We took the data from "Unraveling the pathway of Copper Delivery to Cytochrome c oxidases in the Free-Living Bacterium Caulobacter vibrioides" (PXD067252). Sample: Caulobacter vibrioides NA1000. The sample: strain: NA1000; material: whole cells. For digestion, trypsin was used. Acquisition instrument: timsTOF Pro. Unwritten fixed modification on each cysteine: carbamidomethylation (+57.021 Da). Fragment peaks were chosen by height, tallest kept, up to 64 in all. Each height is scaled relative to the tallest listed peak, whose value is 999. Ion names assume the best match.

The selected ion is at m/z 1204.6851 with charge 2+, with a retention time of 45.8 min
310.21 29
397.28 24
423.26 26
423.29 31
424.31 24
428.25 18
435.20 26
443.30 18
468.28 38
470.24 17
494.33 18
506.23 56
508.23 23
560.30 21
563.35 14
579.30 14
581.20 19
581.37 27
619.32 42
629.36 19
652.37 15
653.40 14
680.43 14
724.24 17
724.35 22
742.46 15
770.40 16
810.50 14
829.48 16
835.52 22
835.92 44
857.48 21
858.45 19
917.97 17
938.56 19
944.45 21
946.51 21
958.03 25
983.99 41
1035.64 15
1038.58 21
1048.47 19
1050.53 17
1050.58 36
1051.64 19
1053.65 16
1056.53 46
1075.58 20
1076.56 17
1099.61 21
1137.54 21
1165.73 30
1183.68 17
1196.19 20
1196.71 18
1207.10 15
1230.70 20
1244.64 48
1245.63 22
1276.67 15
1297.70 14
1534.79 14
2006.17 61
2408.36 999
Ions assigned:
- b3, 310.21
- b4, 423.29
- y3, 435.20
- b5, 494.33
- y4, 506.23
- b6-H2O, 563.35
- b6, 581.37
- y5, 619.32
- y15-NH3^2+, 857.48
- b9, 938.56
- y8, 946.51
- y17^2+, 958.03
- b10, 1051.64
- y20^2+, 1099.61
- precursor-NH3^2+, 1196.19
- y11, 1244.64
- precursor, 2408.36
Hits:
#1 LPVIASPLFIISNPDLVIAQCK: 99%
Chemical formula: C112H186N26O30S | Cleavages seen: 12 of 21 | Protein match: Nitropropane dioxygenase/trans-enoyl-CoA reductase family protein (CCNA_02457, A0A0H3CC55) | Protein positions: 13-34 | Taxon: Caulobacter vibrioides | Measured neutral mass: 2407.356 Da | Residues whose order the peaks leave open: L1-P2, P7-F9, S12-P14, D15-V17, Q20-K22